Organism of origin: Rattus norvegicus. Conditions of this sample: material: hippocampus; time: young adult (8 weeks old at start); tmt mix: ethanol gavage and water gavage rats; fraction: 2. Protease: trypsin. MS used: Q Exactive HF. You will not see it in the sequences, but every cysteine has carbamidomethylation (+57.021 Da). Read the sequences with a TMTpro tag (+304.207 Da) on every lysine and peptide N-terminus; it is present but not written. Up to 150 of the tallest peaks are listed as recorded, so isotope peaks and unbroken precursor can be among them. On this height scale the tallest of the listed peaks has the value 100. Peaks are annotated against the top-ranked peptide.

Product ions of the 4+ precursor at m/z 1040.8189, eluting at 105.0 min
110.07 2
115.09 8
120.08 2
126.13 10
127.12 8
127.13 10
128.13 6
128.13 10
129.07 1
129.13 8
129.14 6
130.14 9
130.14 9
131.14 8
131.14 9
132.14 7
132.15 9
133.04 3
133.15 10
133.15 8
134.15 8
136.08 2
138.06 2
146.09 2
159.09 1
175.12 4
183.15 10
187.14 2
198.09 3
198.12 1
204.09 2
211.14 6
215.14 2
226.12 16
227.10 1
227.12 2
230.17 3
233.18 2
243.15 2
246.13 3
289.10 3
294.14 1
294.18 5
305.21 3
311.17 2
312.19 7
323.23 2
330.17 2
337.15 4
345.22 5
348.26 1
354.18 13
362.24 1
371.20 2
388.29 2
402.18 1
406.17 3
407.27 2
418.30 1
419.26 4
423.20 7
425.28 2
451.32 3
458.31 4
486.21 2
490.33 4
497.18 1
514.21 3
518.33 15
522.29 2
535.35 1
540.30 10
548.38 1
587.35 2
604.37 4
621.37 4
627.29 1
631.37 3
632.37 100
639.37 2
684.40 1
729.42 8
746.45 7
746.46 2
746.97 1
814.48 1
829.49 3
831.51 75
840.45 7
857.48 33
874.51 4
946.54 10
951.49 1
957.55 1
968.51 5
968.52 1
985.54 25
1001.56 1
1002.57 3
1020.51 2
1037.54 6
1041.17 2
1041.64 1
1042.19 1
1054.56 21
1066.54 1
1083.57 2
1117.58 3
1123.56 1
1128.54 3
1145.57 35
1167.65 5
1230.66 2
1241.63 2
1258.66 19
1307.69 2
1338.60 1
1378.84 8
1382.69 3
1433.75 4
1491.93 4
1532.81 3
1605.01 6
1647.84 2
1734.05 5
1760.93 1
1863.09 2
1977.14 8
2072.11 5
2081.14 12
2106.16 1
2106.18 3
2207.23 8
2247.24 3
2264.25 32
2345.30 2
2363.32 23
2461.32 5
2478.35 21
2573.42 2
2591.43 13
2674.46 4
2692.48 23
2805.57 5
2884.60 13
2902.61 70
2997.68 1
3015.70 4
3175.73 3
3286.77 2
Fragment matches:
ion	m/z
y1 +R	175.12
y3 +GL	345.22
y4 +I	458.31
y5 +Y	621.37
y7 +PL	831.51
y8 +D	946.54
y9 +K	1378.84
y10 +L	1491.93
y10^2	746.46
y11 +L	1605.01
y12 +E	1734.05
y13 +E	1863.09
y14 +N	1977.14
y15 +E	2106.18
y16 +T	2207.23
y17 +G	2264.25
y18 +V	2363.32
y19 +D	2478.35
y20 +L	2591.43
y21 +T	2692.48
y22 +I	2805.57
y23 +P	2902.61
y24 +L	3015.70
y25 +C	3175.73
b1 +G	362.24
b2 +G	419.26
b3 +V	518.33
b4 +N	632.37
b5 +P	729.42
b6 +Q	857.48
b7 +Q	985.54
b8 +C	1145.57
b9 +L	1258.66
y7-17	814.48
y18-18	2345.30
y19-17	2461.32
y19-18^2	1230.66
y20-18	2573.42
y21-18	2674.46
y23-18	2884.60
y24-18	2997.68
y26-17	3286.77
b6-17	840.45
b7-17	968.51
b8-17	1128.54
b9-17	1241.63
a3	490.33
a4	604.37
a6	829.49
a7	957.55
a8	1117.58
int(LP-28)	183.15
int(IT-28)	187.14
int(PQ-28)	198.12
int(LP)	211.14
int(IT)	215.14
int(PQ)	226.12
int(QC)	289.10
int(PIT-18)	294.18
int(VNP)	311.17
int(PIT)	312.19
int(TLD)	330.17
int(PQQ)	354.18
int(QCL)	402.18
int(LPIT)	425.28
int(PQQC)	514.21
int(PITLD)	540.30
int(PQQCL)	627.29
int(PITLDV)	639.37
C(cam) immonium	133.04
Y immonium	136.08
cleaved tag	305.21
tag reporter	126.13
tag reporter	127.12
tag reporter	127.13
tag reporter	128.13
tag reporter	128.13
tag reporter	129.13
tag reporter	129.14
tag reporter	130.14
tag reporter	130.14
tag reporter	131.14
tag reporter	131.14
tag reporter	132.14
tag reporter	132.15
tag reporter	133.15
tag reporter	133.15
tag reporter	134.15
int(PQ)+i	227.12
Proposed peptide: GGVNPQQCLPITLDVGTENEELLKDPLYIGLR - confident
PTMs: only the fixed ones
Formula: C172[13C]14H305N43[15N]4O57S
Error: -0.5 ppm
Matched intensity: 83%
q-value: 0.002
Organism: Rattus norvegicus
Specificity: one end was not made by the enzyme
Stretches of unproven order: P26-L27, G30-L31